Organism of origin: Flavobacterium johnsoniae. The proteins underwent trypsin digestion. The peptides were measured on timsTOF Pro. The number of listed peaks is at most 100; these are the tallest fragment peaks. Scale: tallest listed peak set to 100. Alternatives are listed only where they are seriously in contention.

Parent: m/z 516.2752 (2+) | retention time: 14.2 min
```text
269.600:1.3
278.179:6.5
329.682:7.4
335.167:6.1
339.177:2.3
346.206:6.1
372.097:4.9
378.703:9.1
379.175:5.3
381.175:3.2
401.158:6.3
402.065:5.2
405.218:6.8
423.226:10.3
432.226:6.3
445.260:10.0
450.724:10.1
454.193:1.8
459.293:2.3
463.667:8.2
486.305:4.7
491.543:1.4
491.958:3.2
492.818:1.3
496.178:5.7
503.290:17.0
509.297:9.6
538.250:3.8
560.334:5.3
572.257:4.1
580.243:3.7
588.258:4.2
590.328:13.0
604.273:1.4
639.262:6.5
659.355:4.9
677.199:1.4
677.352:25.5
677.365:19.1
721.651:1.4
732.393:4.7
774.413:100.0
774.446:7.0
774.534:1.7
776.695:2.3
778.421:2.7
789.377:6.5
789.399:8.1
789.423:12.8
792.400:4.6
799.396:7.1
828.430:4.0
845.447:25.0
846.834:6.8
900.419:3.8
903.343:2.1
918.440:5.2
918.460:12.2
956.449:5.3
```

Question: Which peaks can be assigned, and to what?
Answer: 339.177 -> y6++; 378.703 -> y7-H2O++; 423.226 -> y8++; 503.290 -> y4; 590.328 -> y5; 659.355 -> y6-H2O; 677.352 -> y6; 774.413 -> y7; 828.430 -> y8-NH3; 845.447 -> y8

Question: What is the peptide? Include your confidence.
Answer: SVAPSSSQIR (99%)

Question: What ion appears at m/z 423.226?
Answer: m/z 423.226 is assigned as y8++, that is, the last 8 residues (APSSSQIR), charge 2+.